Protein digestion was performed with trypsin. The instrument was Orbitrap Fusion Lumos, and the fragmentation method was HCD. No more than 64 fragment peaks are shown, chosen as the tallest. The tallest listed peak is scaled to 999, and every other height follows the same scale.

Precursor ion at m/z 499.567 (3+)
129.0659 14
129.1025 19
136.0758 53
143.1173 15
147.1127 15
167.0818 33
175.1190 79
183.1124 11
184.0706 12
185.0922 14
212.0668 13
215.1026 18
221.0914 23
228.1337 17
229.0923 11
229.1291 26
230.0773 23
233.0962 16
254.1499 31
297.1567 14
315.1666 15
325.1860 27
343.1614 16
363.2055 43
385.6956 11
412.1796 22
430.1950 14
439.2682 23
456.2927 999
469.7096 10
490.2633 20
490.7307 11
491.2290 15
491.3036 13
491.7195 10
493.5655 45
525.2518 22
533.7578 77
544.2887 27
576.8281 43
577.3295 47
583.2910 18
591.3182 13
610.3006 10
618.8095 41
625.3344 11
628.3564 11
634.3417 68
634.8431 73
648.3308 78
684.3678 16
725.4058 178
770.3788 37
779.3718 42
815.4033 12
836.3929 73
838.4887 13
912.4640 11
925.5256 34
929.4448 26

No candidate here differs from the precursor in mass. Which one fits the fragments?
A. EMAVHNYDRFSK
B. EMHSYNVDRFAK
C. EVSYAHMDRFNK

Option A.

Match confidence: 99%
Fragment annotation: {"y1": 147.1127, "y6": 815.4033, "y7": 929.4448, "y8^2": 533.7578, "y9^2": 583.2910, "y10^2": 618.8095, "y1-H2O": 129.1025, "y3-H2O": 363.2055, "y10-NH3^2": 610.3006, "a2": 233.0962, "precursor-H2O^3": 493.5655, "Imm-Y": 136.0758}
Probably co-isolated: GAVDGGLSIPHSTKR (3+, m/z 498.94): b2 129.0659, y1 175.1190, b3 228.1337, b4 343.1614, y5 628.3564, y6 725.4058, y7 838.4887, y8 925.5256